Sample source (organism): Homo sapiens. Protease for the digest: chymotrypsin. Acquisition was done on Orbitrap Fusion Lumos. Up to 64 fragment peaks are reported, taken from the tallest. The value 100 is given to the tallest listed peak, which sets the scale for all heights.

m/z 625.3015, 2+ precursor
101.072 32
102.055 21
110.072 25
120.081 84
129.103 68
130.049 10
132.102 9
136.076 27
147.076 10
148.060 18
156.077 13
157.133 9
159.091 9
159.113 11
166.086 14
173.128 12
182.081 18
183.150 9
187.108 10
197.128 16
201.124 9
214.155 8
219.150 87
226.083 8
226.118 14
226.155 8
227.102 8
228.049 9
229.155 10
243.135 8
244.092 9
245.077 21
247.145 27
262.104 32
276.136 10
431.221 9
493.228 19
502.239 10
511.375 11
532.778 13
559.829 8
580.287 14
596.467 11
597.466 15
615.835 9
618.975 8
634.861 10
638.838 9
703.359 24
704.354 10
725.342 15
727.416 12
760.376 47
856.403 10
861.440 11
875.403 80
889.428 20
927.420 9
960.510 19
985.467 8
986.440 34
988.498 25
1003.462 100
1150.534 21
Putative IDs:
* VFQDGRWVNE	firm
Modifications: none | Formula: C56H80N16O17 | Calculated mass: 1248.5887 Da | Error: -0.2 ppm | Matched intensity: 60% | Bonds covered: 8 of 9 | Taxon: Homo sapiens | Neutral mass: 1248.588 Da
What each peak is:
Q immonium 101.072
E immonium 102.055
F immonium 120.081
y1-H2O 130.049
y1 148.060
W immonium 159.091
a2 219.150
y2-H2O 244.092
y2-NH3 245.077
b2 247.145
y2 262.104
int FQ 276.136
y8-H2O^2 493.228
y8^2 502.239
b6 703.359
y6 760.376
a7 861.440
y7 875.403
b7 889.428
a8 960.510
y8-H2O 985.467
y8-NH3 986.440
b8 988.498
y8 1003.462
y9 1150.534